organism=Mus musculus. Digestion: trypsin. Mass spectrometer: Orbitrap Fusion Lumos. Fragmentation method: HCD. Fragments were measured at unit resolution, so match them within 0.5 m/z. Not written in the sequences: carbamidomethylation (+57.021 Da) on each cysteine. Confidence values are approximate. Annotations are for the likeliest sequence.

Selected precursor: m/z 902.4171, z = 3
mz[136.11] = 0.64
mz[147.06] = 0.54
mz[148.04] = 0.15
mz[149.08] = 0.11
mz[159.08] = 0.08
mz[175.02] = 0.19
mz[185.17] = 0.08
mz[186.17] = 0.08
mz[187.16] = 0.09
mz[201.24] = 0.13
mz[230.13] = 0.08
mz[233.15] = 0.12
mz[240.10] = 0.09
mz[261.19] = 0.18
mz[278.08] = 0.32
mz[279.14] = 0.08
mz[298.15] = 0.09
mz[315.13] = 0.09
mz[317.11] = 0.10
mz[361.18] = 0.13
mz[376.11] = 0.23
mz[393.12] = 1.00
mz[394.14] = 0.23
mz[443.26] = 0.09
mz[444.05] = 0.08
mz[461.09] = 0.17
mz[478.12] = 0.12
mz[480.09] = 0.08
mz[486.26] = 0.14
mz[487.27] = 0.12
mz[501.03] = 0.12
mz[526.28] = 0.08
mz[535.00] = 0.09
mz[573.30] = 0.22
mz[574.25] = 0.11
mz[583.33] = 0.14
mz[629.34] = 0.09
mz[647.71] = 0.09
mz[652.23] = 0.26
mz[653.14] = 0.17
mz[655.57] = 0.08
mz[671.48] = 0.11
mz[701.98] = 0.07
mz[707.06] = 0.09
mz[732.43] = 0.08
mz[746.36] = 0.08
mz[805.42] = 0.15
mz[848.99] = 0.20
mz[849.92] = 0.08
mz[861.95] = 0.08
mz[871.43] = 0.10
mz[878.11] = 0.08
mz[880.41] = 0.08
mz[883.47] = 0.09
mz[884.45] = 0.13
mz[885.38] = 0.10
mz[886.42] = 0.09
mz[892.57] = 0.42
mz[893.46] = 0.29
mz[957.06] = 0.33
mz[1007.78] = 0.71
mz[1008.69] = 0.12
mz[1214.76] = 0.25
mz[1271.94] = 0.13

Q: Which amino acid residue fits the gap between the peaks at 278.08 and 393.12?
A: Measured gap 115.04 versus residue mass 115.03: a match to aspartate (D).

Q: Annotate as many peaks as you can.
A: {"y1": 175.02, "y6": 652.23, "y10^2": 583.33, "y11^2": 647.71, "y13^2": 805.42, "y14^2": 848.99, "y15^2": 892.57, "y16^2": 957.06, "y17^2": 1007.78, "y21^2": 1214.76, "y22^2": 1271.94, "b2": 278.08, "b3": 393.12, "b3-NH3": 376.11, "imm Y": 136.11, "imm W": 159.08, "b3 iso1": 394.14}

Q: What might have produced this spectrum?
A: YNDISVTESSWEELERDSYGGLR
ID confidence: very high
Alternative assignments: none in contention

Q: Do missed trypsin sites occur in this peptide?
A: The missed-cleavage count is 1, with no cut after R16.

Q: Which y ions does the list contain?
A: y1, y6, y10, y11, y13, y14, y15, y16, y17, y21 and y22.

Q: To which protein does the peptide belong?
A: Ubiquitin carboxyl-terminal hydrolase 28 (Usp28, Q5I043), residues 621 to 643.